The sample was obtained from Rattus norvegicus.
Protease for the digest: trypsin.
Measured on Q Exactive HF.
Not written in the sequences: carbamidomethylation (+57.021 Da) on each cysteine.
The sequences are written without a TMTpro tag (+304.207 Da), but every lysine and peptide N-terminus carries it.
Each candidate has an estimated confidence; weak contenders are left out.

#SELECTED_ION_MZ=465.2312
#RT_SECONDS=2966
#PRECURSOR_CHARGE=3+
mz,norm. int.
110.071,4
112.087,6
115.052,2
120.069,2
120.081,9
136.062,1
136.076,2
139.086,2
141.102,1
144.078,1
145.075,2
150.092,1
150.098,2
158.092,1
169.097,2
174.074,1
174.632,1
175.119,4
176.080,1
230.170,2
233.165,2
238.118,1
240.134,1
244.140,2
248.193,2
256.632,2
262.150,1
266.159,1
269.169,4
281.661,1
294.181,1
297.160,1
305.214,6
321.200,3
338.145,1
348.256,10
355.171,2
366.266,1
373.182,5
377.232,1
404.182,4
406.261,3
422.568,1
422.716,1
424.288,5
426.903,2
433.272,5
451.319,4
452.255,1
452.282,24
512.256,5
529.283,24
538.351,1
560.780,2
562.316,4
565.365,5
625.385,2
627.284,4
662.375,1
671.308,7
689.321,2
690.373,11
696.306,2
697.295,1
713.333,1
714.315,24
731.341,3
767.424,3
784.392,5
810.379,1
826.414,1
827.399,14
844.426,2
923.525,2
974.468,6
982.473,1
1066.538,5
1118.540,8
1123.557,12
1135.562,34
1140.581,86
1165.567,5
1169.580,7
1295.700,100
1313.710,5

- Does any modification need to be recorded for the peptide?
  Yes. The peptide carries the following: phosphorylation on S7.

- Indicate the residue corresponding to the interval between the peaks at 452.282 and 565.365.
  For a gap of 113.083, the match is leucine or isoleucine (L/I), with residue mass 113.084.

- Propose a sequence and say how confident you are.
  FISDRES(+79.97)R
Confidence: 99%

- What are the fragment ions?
  imm. R-NH3 = 112.087; imm. F = 120.081; y1-NH3 = 158.092; y1 = 175.119; y2-H3PO4 = 244.140; cleaved tag = 305.214; y3-H3PO4 = 373.182; y7-H3PO4²⁺ = 422.716; a1 = 424.288; b1 = 452.282; y4-H3PO4 = 529.283; b2 = 565.365; y6-H3PO4 = 731.341; b4 = 767.424; y7-H3PO4 = 844.426; b5 = 923.525

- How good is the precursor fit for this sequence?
  The computed m/z is 465.2314; the error is therefore -0.4 ppm.